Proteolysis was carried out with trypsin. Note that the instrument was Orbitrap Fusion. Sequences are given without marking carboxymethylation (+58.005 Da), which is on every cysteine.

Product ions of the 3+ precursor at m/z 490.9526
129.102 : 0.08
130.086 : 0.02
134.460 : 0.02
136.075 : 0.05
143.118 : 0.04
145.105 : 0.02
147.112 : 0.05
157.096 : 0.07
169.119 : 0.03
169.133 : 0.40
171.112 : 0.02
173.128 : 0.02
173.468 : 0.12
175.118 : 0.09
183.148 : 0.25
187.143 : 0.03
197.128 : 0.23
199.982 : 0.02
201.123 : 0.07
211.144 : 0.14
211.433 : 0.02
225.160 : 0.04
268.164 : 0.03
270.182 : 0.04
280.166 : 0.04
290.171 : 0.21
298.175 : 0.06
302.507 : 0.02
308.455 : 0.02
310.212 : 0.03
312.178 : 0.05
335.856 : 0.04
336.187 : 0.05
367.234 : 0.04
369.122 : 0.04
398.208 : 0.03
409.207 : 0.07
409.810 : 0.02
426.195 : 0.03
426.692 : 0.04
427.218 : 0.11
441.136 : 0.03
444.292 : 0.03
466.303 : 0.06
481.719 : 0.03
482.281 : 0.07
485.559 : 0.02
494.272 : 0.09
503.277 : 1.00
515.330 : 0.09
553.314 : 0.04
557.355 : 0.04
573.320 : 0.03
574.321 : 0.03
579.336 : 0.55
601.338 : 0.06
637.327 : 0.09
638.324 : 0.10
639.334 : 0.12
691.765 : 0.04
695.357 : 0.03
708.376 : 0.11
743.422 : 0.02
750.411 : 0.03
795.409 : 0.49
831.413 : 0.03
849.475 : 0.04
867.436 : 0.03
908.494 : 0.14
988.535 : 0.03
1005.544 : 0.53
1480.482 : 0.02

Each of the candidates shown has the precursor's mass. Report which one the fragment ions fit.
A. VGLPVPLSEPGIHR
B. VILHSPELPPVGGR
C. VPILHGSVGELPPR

A = VGLPVPLSEPGIHR. The counts of b and y ions that match are 16 for A, 1 for B and 3 for C.

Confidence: high
Peak labels: 129.102: a2, 143.118: internal-GL-CO, 157.096: b2, 169.133: internal-PV-CO, 171.112: internal-GL, 173.128: internal-LS-CO, 175.118: y1, 183.148: internal-LP-CO, 197.128: internal-PV, 201.123: internal-LS, 211.144: internal-LP, 268.164: internal-GLP, 270.182: b3, 280.166: internal-PLS-H2O, 290.171: y5^2, 298.175: internal-PLS, 310.212: internal-LPV, 312.178: y2, 367.234: b4, 398.208: y7^2, 427.218: internal-PLSE, 466.303: b5, 482.281: y4, 494.272: y9-H2O^2, 503.277: y9^2, 579.336: y5, 601.338: y11^2, 708.376: y6, 795.409: y7, 908.494: y8, 1005.544: y9